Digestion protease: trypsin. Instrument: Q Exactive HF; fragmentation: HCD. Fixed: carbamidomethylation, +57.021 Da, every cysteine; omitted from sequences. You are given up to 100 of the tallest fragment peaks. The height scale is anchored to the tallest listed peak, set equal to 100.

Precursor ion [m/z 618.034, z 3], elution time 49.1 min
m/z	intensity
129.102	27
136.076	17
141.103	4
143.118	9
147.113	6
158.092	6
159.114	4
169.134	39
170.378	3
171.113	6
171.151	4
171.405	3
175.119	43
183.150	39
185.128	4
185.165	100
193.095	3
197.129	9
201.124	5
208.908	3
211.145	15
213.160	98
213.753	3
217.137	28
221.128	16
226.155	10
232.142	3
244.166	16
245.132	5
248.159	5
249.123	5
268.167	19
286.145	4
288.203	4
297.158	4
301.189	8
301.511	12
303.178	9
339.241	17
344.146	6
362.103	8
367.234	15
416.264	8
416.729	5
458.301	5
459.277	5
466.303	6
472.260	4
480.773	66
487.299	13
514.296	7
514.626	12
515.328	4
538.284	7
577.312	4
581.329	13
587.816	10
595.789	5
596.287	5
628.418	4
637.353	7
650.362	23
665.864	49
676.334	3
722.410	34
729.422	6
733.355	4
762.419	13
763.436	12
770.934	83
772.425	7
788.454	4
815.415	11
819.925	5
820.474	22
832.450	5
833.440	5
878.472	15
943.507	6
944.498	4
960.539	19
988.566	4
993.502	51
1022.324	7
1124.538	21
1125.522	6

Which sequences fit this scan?
LVVPLGVVDKPFEQRR 99%

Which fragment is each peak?
175.119,y1 +R
459.277,y3 +QR
832.450,y6 +PFE
416.729,y6^2+
960.539,y7 +K
480.773,y7^2+
538.284,y8^2+ +D
587.816,y9^2+ +V
637.353,y10^2+ +V
665.864,y11^2+ +G
722.410,y12^2+ +L
770.934,y13^2+ +P
820.474,y14^2+ +V
213.160,b2 +LV
158.092,y1-NH3
815.415,y6-NH3
943.507,y7-NH3
472.260,y7-NH3^2+
762.419,y13-NH3^2+
185.165,a2
143.118,LG-CO internal
169.134,VP-CO internal
171.113,LG internal
183.150,PL-CO internal
197.129,VP internal
211.145,PL internal
226.155,KP internal
268.167,PLG internal
367.234,VPLG internal
466.303,PLGVV internal
581.329,PLGVVD internal

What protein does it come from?
Type VII secretion protein EccCa (eccCa, A0ABY6ID25), residues 800 to 815.

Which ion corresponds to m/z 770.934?
m/z 770.934 is labelled y13^2+, which refers to the last 13 residues (PLGVVDKPFEQRR), charge 2+.

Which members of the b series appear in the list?
b2.

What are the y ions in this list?
y1, y3, y6, y7, y8, y9, y10, y11, y12, y13 and y14.